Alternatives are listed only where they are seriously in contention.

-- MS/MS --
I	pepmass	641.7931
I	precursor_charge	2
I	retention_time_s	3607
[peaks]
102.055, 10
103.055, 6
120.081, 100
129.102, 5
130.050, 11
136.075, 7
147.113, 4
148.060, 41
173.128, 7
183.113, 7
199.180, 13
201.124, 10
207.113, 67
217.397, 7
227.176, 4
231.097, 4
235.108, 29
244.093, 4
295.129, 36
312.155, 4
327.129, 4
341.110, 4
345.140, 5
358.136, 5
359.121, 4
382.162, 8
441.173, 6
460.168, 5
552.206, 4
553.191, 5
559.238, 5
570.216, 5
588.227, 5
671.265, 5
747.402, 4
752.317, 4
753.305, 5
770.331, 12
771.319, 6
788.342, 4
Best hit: VTENDQTISFE, 99%
PTMs: none | Chemical formula: C54H83N13O23 | Intensity explained: 82% | Backbone bonds with an ion: 6 of 10 | From protein: Sucrose phosphorylase (gtfA, P10249) | Protein's organism: Streptococcus mutans
Matched peaks: y1 at 148.060, y2 at 295.129, y3 at 382.162, b2 at 201.124, b5 at 559.238, b7 at 788.342, y1-H2O at 130.050, b2-H2O at 183.113, b3-H2O at 312.155, b7-H2O at 770.331, b7-NH3 at 771.319, a2 at 173.128, SF-CO internal at 207.113, TE internal at 231.097, SF internal at 235.108, EN internal at 244.093, TEN-H2O internal at 327.129, END-H2O internal at 341.110, TEN internal at 345.140, NDQ internal at 358.136, END internal at 359.121, TEND internal at 460.168, Imm-E at 102.055, Imm-F at 120.081

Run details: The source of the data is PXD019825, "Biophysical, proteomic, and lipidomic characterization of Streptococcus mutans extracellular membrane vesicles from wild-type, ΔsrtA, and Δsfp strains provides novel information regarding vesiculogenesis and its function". Taxonomy: Streptococcus mutans serotype C. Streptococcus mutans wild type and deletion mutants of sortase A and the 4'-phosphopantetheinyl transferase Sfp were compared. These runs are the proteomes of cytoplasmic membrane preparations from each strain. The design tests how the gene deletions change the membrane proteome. Sample conditions: material: cytoplasmic membrane; medium: Terleckyj defined medium; genotype: srtA deletion. The protein sample was treated with trypsin for digestion. MS used: Q Exactive HF.